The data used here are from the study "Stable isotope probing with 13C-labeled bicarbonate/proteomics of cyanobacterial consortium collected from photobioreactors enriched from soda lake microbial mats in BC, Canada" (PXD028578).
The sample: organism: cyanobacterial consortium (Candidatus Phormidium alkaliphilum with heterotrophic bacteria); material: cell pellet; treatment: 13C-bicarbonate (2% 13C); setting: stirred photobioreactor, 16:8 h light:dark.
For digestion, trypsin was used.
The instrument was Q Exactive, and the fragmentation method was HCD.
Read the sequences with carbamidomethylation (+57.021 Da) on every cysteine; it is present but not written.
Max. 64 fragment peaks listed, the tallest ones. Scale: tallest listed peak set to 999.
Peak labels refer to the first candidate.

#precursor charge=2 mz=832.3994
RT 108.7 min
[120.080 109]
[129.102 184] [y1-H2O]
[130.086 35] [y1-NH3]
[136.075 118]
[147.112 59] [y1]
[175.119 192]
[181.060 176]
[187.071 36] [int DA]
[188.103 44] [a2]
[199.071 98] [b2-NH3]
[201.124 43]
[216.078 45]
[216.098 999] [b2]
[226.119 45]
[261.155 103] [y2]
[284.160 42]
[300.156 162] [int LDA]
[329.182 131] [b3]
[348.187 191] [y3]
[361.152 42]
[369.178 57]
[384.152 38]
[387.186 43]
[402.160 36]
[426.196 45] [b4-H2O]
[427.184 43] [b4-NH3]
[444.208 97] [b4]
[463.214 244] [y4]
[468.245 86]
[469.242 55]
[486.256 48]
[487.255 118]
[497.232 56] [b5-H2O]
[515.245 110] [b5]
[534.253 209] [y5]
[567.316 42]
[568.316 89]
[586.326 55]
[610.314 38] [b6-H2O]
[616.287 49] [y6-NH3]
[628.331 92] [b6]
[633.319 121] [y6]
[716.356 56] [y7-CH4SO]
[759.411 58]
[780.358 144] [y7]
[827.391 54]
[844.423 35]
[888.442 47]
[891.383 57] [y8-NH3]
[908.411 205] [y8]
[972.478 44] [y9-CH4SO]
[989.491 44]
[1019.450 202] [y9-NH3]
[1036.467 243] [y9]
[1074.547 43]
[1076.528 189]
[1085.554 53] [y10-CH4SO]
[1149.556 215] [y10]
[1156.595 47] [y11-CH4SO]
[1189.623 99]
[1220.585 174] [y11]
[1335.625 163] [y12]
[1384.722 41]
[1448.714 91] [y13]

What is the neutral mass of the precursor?
1662.784 Da, found by subtracting 1.00728 from the m/z and multiplying the difference by 2.

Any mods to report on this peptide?
The answer is yes: oxidation on M9.

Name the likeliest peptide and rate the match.
SQLDALQQM[Oxidation]VADSNK, probability 99%